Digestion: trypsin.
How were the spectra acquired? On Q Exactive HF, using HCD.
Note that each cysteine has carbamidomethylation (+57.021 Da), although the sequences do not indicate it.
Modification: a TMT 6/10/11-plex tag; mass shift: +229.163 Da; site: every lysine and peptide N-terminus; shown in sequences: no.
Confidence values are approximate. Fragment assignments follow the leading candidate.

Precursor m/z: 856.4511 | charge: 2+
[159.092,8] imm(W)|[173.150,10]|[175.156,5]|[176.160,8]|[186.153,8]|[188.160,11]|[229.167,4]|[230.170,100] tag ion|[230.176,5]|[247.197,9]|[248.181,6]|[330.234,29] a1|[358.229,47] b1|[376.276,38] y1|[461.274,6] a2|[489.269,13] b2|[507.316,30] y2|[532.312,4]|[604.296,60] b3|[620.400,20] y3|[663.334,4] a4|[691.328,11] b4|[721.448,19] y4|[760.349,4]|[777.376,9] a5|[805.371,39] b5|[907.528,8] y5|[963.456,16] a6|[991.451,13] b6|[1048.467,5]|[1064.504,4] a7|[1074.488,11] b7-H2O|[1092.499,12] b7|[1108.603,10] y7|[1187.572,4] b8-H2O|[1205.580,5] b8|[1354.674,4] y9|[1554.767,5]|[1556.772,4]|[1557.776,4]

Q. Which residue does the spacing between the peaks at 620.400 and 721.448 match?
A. The gap comes to 101.048. The residue that fits is threonine (T), residue mass 101.048.

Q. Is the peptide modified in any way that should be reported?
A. No, there is none to report.

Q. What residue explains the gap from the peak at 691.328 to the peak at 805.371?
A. The interval measures 114.043 and matches asparagine (N), residue mass 114.043.

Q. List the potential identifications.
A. QMDSNWTLMK
P(correct): 99%
Next best: -

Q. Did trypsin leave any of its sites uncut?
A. No, none.

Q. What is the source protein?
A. Xaa-Pro aminopeptidase 1 (XPNPEP1, Q9NQW7), residues 85 to 94.